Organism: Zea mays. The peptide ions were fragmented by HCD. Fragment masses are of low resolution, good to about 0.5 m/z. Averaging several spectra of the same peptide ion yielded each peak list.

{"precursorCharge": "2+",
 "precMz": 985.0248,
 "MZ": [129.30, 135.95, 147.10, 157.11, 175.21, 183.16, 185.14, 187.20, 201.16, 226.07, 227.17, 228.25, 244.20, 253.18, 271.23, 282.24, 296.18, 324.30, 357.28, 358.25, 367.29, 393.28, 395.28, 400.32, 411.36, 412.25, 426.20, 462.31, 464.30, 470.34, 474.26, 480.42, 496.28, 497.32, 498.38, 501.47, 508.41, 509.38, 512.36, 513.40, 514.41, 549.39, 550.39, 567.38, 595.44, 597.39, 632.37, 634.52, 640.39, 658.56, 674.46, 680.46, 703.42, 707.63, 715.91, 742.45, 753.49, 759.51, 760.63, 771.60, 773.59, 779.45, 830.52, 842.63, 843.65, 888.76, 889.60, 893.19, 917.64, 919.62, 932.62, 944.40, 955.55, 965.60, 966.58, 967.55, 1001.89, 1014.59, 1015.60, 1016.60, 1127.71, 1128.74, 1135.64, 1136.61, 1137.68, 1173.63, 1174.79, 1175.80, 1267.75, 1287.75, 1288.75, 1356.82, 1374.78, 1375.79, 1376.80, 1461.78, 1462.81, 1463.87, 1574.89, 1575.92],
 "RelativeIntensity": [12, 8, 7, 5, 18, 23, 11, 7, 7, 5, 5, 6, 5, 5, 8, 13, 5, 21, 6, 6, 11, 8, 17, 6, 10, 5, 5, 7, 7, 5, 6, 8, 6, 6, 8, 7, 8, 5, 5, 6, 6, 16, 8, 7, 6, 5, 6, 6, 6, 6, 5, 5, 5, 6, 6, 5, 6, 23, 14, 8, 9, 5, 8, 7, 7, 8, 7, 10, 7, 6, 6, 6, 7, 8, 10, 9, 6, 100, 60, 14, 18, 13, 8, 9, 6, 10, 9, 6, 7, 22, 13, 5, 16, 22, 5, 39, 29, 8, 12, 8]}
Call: ALPLLSSC[Carbamidomethyl]LPSAPLSTADR, probability 99%
Mods: carbamidomethylation on C8
Matched intensity: 51%
Backbone bonds with an ion: 14 of 18
Protein: Ribonuclease III domain-containing protein RNC1, chloroplastic (RNC1, A6YSL1)
Protein positions: 100-118
Organism: Zea mays
Order not fixed by the main ion series: A1-L2, P13-L14, T16-D18
Assignments: 175.21 [y1], 185.14 [b2], 282.24 [b3], 367.29 [a4], 395.28 [b4], 462.31 [y4], 480.42 [a5], 508.41 [b5], 549.39 [y5], 567.38 [a6], 595.44 [b6], 742.45 [y7-NH3], 759.51 [y7], 760.63 [y7 iso1], 830.52 [y8], 842.63 [b8], 893.19 [y17^2], 917.64 [y9], 955.55 [b9], 1014.59 [y10], 1015.60 [y10 iso1], 1127.71 [y11], 1128.74 [y11 iso1], 1287.75 [y12], 1288.75 [y12 iso1], 1356.82 [y13-H2O], 1374.78 [y13], 1461.78 [y14], 1462.81 [y14 iso1], 1574.89 [y15], 1575.92 [y15 iso1]